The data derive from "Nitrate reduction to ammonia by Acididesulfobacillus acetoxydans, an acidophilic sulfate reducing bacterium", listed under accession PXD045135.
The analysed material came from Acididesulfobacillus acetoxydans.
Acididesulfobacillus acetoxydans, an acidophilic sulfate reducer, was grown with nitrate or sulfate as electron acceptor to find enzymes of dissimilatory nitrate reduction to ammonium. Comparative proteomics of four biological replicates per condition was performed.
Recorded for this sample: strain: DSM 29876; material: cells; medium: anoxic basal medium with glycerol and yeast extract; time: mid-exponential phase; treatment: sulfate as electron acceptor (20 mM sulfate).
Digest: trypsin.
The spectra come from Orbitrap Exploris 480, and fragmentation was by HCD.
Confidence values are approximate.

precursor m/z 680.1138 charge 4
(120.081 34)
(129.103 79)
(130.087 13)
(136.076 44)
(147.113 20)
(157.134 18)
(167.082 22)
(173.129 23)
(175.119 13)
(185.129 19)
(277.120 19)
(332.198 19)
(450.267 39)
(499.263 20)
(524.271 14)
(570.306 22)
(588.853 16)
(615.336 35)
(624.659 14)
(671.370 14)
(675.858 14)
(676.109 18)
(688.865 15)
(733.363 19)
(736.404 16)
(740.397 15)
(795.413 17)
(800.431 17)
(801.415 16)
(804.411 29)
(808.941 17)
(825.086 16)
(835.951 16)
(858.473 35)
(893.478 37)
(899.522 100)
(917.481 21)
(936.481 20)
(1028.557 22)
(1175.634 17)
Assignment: RVGADAYAKDAQQGVELARQWSAVK (prob. 0.90)
PTMs: none
Monoisotopic mass: 2716.4045 Da
Precursor mass error: +7.9 ppm
Intensity explained: 40%
Backbone bonds with an ion: 9 of 24
From protein: Cobalamin (Vitamin B12)-binding domain protein (DEACI_1424, A0A8S0WX69)
Organism: Acididesulfobacillus acetoxydans
Marked peaks:
147.113: y1
736.404: y13^2+
800.431: y14^2+
835.951: y15^2+
893.478: y16^2+
740.397: y20^3+
499.263: b5
570.306: b6
733.363: b7
804.411: b8
524.271: b10^2+
129.103: y1-H2O
130.087: y1-NH3
675.858: precursor-NH3^4+
136.076: Imm-Y
676.109: precursor-NH3^4+ 13C